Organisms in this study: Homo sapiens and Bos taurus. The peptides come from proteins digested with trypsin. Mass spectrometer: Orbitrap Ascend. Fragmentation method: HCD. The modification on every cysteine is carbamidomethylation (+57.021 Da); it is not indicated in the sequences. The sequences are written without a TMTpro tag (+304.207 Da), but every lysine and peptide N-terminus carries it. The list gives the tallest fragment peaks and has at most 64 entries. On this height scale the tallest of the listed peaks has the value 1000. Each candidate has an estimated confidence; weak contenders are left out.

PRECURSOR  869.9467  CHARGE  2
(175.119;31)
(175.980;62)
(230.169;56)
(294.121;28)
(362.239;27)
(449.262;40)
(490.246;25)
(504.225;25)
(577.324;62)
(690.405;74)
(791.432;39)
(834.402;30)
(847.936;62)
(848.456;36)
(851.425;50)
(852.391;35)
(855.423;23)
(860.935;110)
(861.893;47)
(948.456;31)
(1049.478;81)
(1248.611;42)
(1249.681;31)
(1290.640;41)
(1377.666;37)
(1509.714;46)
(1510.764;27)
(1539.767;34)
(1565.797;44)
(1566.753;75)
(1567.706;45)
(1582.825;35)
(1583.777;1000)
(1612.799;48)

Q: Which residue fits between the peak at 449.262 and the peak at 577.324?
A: The separation is 128.062, consistent with glutamine (Q) at residue mass 128.059.

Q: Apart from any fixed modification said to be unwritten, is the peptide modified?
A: The answer is no.

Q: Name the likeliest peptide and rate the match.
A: GSQITQQSTNQSR - 0.99

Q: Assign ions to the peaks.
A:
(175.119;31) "y1+"
(175.980;62) "?"
(230.169;56) "?"
(294.121;28) "?"
(362.239;27) "b1+"
(449.262;40) "b2+"
(490.246;25) "?"
(504.225;25) "?"
(577.324;62) "b3+"
(690.405;74) "b4+"
(791.432;39) "?"
(834.402;30) "?"
(847.936;62) "?"
(848.456;36) "?"
(851.425;50) "?"
(852.391;35) "?"
(855.423;23) "?"
(860.935;110) "precursor-H2O++"
(861.893;47) "?"
(948.456;31) "y8+"
(1049.478;81) "y9+"
(1248.611;42) "?"
(1249.681;31) "?"
(1290.640;41) "y11+"
(1377.666;37) "y12+"
(1509.714;46) "?"
(1510.764;27) "?"
(1539.767;34) "?"
(1565.797;44) "?"
(1566.753;75) "?"
(1567.706;45) "?"
(1582.825;35) "?"
(1583.777;1000) "?"
(1612.799;48) "?"

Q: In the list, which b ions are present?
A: b1, b2, b3 and b4.

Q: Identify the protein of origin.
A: Cyclin-dependent kinase 9 (CDK9, P50750, Homo sapiens), residues 346 to 358; number of other genes with the same peptide: 1.

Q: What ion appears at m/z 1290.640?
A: Ion y11+ is the peak at m/z 1290.640: the last 11 residues (QITQQSTNQSR), charge 1+.

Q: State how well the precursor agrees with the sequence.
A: The error is -8.2 ppm, given a calculated m/z of 869.9538.